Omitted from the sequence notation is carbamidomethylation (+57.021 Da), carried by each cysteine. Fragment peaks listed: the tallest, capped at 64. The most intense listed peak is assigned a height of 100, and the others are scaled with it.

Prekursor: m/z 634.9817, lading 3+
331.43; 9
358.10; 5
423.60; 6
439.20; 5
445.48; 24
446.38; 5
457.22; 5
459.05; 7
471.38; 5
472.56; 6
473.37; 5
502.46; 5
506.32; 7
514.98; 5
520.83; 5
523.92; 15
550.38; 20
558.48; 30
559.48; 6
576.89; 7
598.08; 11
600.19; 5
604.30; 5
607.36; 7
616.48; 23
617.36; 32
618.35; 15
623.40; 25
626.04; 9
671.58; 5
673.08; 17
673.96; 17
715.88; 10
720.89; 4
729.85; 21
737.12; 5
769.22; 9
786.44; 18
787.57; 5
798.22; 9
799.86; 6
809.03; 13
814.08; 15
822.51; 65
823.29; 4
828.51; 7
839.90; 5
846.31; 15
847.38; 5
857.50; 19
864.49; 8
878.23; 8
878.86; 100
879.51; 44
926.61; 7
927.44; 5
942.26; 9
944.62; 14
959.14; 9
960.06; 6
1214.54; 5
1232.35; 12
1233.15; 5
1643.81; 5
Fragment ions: 878.86 = b17++, 822.51 = b16++, 558.48 = y5, 445.48 = y4, 616.48 = b6 or b12++, 729.85 = b14++, 550.38 = b11-H2O++, 857.50 = y8, 786.44 = y7, 673.08 = b13++, 846.31 = b8, 523.92 = b10++, 944.62 = y9, 1232.35 = b12, 715.88 = y13++, 331.43 = y3, 926.61 = y9-H2O, 787.57 = y7 isotope, 847.38 = b8 isotope, 471.38 = b9-H2O++, 671.58 = y6, 1643.81 = b16, 1214.54 = b12-H2O, 446.38 = y4 isotope, 927.44 = y9-H2O isotope, 720.89 = b14-H2O++
Possible sequences:
* ASENAE(me)DDISADLLNAIK - moderate, 70%
* ASENAED(me)DISADLLNAIK - very weak, 5%
* ASENAEDD(me)ISADLLNAIK - very weak, 5%
* ASE(me)NAEDDISADLLNAIK - very weak, 5%
Measured neutral mass: 1901.923 Da

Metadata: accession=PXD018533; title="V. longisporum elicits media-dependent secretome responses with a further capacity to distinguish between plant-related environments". The sample was prepared from Verticillium longisporum. Proteolysis was carried out with trypsin. Fragmentation by CID; spectra measured on LTQ Orbitrap Velos. Fragment masses are of low resolution, good to about 0.5 m/z.